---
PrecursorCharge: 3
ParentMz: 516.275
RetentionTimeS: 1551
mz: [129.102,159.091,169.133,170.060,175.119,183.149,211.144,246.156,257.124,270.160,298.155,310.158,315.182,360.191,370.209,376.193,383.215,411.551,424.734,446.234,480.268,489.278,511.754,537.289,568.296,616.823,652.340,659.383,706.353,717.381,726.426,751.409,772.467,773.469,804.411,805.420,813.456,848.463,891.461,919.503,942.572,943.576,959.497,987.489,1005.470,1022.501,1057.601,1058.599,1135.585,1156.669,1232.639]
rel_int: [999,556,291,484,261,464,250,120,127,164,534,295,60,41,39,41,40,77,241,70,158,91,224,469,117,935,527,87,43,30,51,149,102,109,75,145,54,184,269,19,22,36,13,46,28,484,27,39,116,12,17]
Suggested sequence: WKPIMK[Biotin]GPHAR
How sure: 0.90
Could also be: none
Modified residues: biotinylation on K6 | Molecular formula: C71H111N21O14S2 | Calculated mass: 1545.8061 Da | Cleavages seen: 9 of 10 | Order not fixed by the main ion series: W1-K2
Peak labels: 175.12 -> y1, 246.16 -> y2, 383.22 -> y3, 480.27 -> y4, 537.29 -> y5, 891.46 -> y6, 446.23 -> y6²⁺, 1022.50 -> y7, 511.75 -> y7²⁺, 1135.59 -> y8, 568.30 -> y8²⁺, 1232.64 -> y9, 616.82 -> y9²⁺, 411.55 -> y9³⁺, 315.18 -> b2, 1005.47 -> y7-NH3, 298.16 -> b2-NH3, 183.15 -> int PI-CO, 211.14 -> int PI, 159.09 -> immonium W

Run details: The sample analysed here came from Homo sapiens. Digested with trypsin. Fragmentation: HCD.